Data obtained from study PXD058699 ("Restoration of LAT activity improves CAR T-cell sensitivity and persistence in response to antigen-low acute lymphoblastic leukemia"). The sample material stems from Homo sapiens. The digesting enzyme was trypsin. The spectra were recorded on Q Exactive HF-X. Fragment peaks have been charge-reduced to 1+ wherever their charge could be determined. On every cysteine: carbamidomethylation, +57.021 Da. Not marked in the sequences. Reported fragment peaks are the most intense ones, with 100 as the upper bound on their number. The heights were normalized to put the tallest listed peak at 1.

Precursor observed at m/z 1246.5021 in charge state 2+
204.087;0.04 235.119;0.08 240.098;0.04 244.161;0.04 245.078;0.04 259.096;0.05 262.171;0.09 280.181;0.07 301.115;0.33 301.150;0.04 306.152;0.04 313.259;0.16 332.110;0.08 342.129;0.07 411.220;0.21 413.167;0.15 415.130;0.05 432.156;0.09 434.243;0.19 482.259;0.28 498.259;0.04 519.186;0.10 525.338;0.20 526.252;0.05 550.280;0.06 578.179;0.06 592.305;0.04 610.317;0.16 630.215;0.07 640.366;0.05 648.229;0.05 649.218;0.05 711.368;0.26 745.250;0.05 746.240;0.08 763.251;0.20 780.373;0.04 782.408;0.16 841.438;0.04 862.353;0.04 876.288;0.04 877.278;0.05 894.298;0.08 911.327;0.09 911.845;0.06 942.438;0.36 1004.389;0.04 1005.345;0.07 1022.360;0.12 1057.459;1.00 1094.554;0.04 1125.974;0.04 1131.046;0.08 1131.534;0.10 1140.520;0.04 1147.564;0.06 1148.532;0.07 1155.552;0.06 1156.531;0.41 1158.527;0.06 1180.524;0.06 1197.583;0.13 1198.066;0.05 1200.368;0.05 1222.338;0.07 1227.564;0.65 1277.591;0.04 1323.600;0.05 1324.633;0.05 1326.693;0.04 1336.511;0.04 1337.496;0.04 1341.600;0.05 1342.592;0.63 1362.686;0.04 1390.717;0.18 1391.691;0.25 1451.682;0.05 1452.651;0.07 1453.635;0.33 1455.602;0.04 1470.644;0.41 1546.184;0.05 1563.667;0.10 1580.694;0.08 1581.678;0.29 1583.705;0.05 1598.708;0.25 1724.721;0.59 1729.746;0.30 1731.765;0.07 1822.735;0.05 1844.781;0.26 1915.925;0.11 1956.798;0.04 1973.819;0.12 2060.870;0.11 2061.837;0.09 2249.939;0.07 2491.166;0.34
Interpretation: NADMSEDMQQDAVDCATQAMEK[Label:2H(4)] [0.99]
Modified residues: a SILAC label on K22
Calculated mass: 2490.9909 Da
Bond coverage: 18 of 21
Source protein: Dynein light chain 2, cytoplasmic (DYNLL2, Q96FJ2)
Protein positions: 10-31
Organism: Homo sapiens
Precursor neutral mass: 2490.990 Da
Order not shown by the fragments: N1-D3, E21-K22
Annotation:
mz,ion
245.078,internal ED
262.171,y2-H2O+
280.181,y2+
301.115,b3+
301.150,internal ATQ
332.110,internal SED
411.220,y3+
415.130,b4-NH3+
432.156,b4+
482.259,y4+
519.186,b5+
592.305,y5-H2O+
610.317,y5+
630.215,b6-H2O+
648.229,b6+
711.368,y6+
745.250,b7-H2O+
746.240,b7-NH3+
763.251,b7+
782.408,y7+
876.288,b8-H2O+
877.278,b8-NH3+
894.298,b8+
942.438,y8+
1022.360,b9+
1057.459,y9+
1156.531,y10+
1227.564,y11+
1342.592,y12+
1452.651,y13-H2O+
1453.635,y13-NH3+
1470.644,y13+
1580.694,y14-H2O+
1581.678,y14-NH3+
1598.708,y14+
1729.746,y15+
1844.781,y16+
1956.798,y17-NH3+
1973.819,y17+
2060.870,y18+